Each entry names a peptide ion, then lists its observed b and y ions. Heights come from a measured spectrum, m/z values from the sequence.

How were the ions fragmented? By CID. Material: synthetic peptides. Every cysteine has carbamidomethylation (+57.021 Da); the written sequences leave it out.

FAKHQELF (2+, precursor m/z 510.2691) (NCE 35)
166.086 5 y1
219.113 10 b2
279.170 9 y2
306.666 2 b5(2+)
347.208 2 b3
371.188 15 b6(2+)
401.216 8 y6(2+)
427.730 100 b7(2+)
436.735 14 y7(2+)
484.267 6 b4
536.271 2 y4
612.325 6 b5
673.330 9 y5
741.368 19 b6
801.425 17 y6
854.452 10 b7
872.462 6 y7

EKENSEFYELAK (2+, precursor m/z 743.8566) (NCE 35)
218.150 5 y2
258.145 5 b2
331.234 25 y3
387.187 16 b3
460.277 25 y4
501.230 6 b4
550.767 1 y9(2+)
578.743 2 b9(2+)
588.262 6 b5
623.340 41 y5
635.285 1 b10(2+)
670.804 6 b11(2+)
679.335 45 y11(2+)
717.305 20 b6
770.408 61 y6
864.373 6 b7
899.451 46 y7
986.483 59 y8
1027.437 8 b8
1100.526 68 y9
1156.479 14 b9
1229.568 100 y10
1269.563 13 b10
1340.600 16 b11

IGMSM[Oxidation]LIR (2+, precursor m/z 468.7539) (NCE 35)
171.113 13 b2
175.119 23 y1
288.203 24 y2
302.153 7 b3
318.181 2 y5(2+)
383.701 81 y6(2+)
389.185 5 b4
401.287 17 y3
412.212 10 y7(2+)
536.221 7 b5
548.323 23 y4
635.354 100 y5
649.305 13 b6
762.389 25 b7
766.395 58 y6
823.416 98 y7

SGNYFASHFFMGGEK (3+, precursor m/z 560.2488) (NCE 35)
259.104 7 b3
261.123 1 y5(2+)
390.198 6 y4
422.167 13 b4
432.685 2 b8(2+)
476.721 21 y8(2+)
506.220 4 b9(2+)
520.237 17 y9(2+)
521.239 14 y5
555.755 3 y10(2+)
569.235 2 b5
579.754 3 b10(2+)
629.290 100 y11(2+)
640.273 2 b6
645.274 3 b11(2+)
668.307 9 y6
702.296 3 b13(2+)
710.821 78 y12(2+)
727.305 2 b7
766.817 3 b14(2+)
767.843 68 y13(2+)
796.354 16 y14(2+)
815.376 8 y7

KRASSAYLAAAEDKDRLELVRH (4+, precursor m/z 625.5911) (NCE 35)
356.240 2 b3
382.706 5 b7(2+)
383.732 5 y6(2+)
389.232 2 y9(3+)
427.574 3 y10(3+)
439.248 11 b8(2+)
443.272 2 b4
461.783 6 y7(2+)
474.767 23 b9(2+)
488.260 2 b14(3+)
494.267 11 y12(3+)
510.285 18 b10(2+)
517.946 17 y13(3+)
519.296 8 y8(2+)
524.330 5 y4
541.625 22 y14(3+)
545.804 6 b11(2+)
579.320 17 y15(3+)
583.344 17 y9(2+)
601.342 8 b6
610.325 6 b12(2+)
616.331 3 b17(3+)
640.857 9 y10(2+)
659.345 5 b18(3+)
667.839 5 b13(2+)
697.039 6 b19(3+)
705.378 34 y11(2+)
715.375 5 y19(3+)
731.886 3 b14(2+)
739.054 3 y20(3+)
740.897 66 y12(2+)
764.405 17 b7
766.457 5 y6
776.416 88 y13(2+)
782.096 5 b21(3+)
789.400 8 b15(2+)
791.087 5 y21(3+)
811.934 100 y14(2+)
868.476 17 y15(2+)
877.489 11 b8
922.558 3 y7
948.526 5 b9
950.008 5 y16(2+)
1019.563 3 b10

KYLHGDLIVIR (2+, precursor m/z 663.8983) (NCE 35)
288.203 4 y2
292.166 6 b2
357.682 2 b6(2+)
387.271 21 y3
393.248 4 y7(2+)
405.250 13 b3
414.224 9 b7(2+)
461.777 57 y8(2+)
470.766 2 b8(2+)
500.355 13 y4
518.319 40 y9(2+)
520.300 6 b9(2+)
542.309 32 b4
576.842 11 b10(2+)
599.330 100 b5
613.440 40 y5
714.357 19 b6
728.466 13 y6
785.488 85 y7
827.441 6 b7
922.547 72 y8
940.525 6 b8
1035.631 32 y9
1039.594 8 b9
1152.678 15 b10
1198.694 15 y10

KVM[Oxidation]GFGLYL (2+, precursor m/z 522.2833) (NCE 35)
295.165 63 y2
375.206 17 b3
408.249 2 y3
432.228 2 b4
456.736 83 b8(2+)
465.271 13 y4
579.296 21 b5
612.339 2 y5
636.317 2 b6
669.361 13 y6
749.401 100 b7
816.396 3 y7
912.465 73 b8

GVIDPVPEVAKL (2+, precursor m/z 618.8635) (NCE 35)
260.197 21 y2
270.181 10 b3
331.234 13 y3
385.208 24 b4
426.763 20 y8(2+)
430.302 7 y4
482.261 8 b5
484.277 13 y9(2+)
540.819 59 y10(2+)
553.316 49 b11(2+)
559.345 7 y5
581.329 76 b6
590.353 72 y11(2+)
656.398 52 y6
678.382 5 b7
755.466 9 y7
807.425 15 b8
852.519 100 y8
906.493 21 b9
967.546 51 y9
977.530 50 b10
1080.630 9 y10
1105.625 3 b11